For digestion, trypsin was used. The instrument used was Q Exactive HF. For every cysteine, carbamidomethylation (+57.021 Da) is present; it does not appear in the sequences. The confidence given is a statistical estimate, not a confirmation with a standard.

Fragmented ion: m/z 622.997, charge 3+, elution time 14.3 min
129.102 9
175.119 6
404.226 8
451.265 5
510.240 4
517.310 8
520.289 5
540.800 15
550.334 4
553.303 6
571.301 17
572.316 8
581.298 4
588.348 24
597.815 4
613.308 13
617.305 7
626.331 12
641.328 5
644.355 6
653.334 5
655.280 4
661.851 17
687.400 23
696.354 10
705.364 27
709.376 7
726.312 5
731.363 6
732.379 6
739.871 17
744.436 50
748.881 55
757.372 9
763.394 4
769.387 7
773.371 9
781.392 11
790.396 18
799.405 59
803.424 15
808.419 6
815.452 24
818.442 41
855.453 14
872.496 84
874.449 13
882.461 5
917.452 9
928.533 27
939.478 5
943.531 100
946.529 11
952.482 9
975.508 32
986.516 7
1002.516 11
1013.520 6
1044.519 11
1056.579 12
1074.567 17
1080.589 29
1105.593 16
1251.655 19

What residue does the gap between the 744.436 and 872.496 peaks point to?
The separation is 128.060, consistent with glutamine (Q) at residue mass 128.059.

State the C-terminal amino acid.
The residue is arginine (R).

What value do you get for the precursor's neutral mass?
The expression (m/z − 1.00728) × 3 evaluates to 1865.969 Da.

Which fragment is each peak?
a2+ at 129.102, y1+ at 175.119, y4+ at 404.226, y5+ at 517.310, y11++ at 540.800, y6+ at 588.348, y12++ at 597.815, y13++ at 626.331, y14-NH3++ at 653.334, y14++ at 661.851, y15-H2O++ at 696.354, y15++ at 705.364, b16++ at 732.379, y16-H2O++ at 739.871, y8+ at 744.436, y16++ at 748.881, b9-H2O+ at 769.387, y17-H2O++ at 790.396, y17++ at 799.405, y9+ at 872.496, y10+ at 943.531, y11+ at 1080.589, y13+ at 1251.655

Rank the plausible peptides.
GVITSSAGNHAQGVALSAAR, 99%

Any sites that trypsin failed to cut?
There are none.